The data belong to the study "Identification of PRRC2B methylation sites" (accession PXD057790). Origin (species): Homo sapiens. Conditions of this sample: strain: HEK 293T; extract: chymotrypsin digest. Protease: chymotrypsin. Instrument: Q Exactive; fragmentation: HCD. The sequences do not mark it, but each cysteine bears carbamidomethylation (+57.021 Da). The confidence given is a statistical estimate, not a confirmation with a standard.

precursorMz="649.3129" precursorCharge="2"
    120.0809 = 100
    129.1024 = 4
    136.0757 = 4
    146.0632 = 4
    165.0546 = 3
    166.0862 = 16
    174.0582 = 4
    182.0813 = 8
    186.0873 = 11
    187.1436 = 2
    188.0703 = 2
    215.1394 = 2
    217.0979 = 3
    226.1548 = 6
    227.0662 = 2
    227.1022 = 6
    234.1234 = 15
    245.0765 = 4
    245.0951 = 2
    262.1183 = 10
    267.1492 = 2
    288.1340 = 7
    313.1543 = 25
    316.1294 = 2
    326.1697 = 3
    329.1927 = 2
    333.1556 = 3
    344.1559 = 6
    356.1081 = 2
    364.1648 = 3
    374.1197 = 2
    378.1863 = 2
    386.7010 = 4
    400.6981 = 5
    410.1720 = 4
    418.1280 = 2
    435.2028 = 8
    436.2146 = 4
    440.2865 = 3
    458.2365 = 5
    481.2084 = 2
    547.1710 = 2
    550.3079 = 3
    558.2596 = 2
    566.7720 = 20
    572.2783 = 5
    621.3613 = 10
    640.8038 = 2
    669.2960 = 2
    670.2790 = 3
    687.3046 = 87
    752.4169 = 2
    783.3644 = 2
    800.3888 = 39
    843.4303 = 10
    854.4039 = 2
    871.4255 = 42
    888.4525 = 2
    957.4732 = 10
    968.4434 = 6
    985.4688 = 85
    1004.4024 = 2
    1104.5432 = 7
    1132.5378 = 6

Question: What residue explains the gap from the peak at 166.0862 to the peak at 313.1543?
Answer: The interval measures 147.0681 and matches phenylalanine (F), residue mass 147.0684.

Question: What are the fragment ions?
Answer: 166.09 (y1), 313.15 (y2), 329.19 (b3), 458.24 (b4), 572.28 (b5), 687.30 (b6), 344.16 (b6^2), 800.39 (b7), 400.70 (b7^2), 871.43 (b8), 436.21 (b8^2), 985.47 (b9), 1132.54 (b10), 566.77 (b10^2), 410.17 (y3-NH3), 481.21 (y4-NH3), 669.30 (b6-H2O), 670.28 (b6-NH3), 783.36 (b7-NH3), 854.40 (b8-NH3), 968.44 (b9-NH3), 558.26 (b10-NH3^2), 843.43 (a8), 957.47 (a9), 1104.54 (a10), 640.80 (p-NH3^2), 186.09 (internal AN), 234.12 (internal NF-CO), 262.12 (internal NF), 333.16 (internal ANF), 120.08 (imm. F)

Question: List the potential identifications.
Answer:
  RATENDIANFF, 99%

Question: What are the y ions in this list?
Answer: y1 and y2.

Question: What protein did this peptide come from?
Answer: Heterogeneous nuclear ribonucleoprotein H3 (HNRNPH3, P31942), residues 205 to 215.

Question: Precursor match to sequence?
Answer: Theory gives m/z 649.3122; the error is then +1.1 ppm.